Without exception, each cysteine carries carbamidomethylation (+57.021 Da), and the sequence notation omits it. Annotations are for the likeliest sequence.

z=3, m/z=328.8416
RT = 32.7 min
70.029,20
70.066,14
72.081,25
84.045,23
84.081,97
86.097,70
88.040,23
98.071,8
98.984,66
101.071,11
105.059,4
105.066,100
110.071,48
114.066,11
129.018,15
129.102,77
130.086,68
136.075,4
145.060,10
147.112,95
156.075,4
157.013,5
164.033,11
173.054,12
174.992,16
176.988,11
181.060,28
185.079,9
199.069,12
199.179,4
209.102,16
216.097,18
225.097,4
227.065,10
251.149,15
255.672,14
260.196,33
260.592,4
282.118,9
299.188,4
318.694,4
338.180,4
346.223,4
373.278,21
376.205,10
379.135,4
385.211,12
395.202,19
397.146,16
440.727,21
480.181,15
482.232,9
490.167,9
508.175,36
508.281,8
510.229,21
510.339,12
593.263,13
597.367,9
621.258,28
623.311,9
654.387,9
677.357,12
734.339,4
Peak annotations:
84.045: Imm-Q-NH3
84.081: Imm-K-NH3
86.097: Imm-L/I
88.040: Imm-D
101.071: Imm-Q
110.071: Imm-H
129.102: y(1)-H2O
130.086: y(1)-NH3
147.112: y(1)
199.069: b(2)-NH3
216.097: b(2)
255.672: y(4)²⁺
260.196: y(2)
282.118: int. GSH
299.188: y(5)²⁺
318.694: y(6)-H2O²⁺
338.180: int. SHL
373.278: y(3)
376.205: y(7)-H2O²⁺
385.211: y(7)²⁺
395.202: int. GSHL
397.146: int. DGSH
440.727: y(8)-NH3²⁺
510.339: y(4)
597.367: y(5)
654.387: y(6)
Match: SQDGSHLLK
Probability correct: 0.99
Modifications: none; Protein match: Branched-chain alpha-ketoacid dehydrogenase kinase (BCKDK, O14874); Location: 81-89

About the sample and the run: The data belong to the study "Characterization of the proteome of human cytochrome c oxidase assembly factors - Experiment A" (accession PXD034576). The biological source of the sample is Homo sapiens. The proteins underwent trypsin digestion. These spectra were measured on LTQ Orbitrap.